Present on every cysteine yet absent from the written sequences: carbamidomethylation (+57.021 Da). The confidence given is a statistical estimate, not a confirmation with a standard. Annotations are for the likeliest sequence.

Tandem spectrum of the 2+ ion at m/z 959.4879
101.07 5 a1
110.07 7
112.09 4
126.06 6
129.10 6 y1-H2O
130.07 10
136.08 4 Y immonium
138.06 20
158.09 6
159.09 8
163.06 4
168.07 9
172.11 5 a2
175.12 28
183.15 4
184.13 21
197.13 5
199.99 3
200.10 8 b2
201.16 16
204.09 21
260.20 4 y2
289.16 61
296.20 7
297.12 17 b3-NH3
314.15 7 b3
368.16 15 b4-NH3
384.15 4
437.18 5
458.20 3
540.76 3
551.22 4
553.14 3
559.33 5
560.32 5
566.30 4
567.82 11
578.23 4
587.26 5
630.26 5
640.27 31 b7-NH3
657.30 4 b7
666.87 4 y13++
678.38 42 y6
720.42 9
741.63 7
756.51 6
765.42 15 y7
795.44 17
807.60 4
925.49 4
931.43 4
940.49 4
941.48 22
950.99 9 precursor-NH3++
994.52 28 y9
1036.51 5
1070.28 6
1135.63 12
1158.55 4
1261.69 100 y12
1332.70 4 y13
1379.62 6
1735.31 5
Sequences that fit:
#1 QANASNAPGITQSPGYTLK | 90%
Elemental formula: C82H132N24O29 | Monoisotopic mass: 1916.9592 Da | Protein's organism: Trypanosoma brucei | Neutral mass: 1916.961 Da

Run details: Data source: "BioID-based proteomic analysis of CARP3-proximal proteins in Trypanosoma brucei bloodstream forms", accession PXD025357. The sample was prepared from Trypanosoma brucei. Conditions of this sample: material: cells; time: bloodstream form. The proteins were cleaved with trypsin. Note that the instrument was Q Exactive. The software merged each recognised isotope cluster into one peak at charge 1.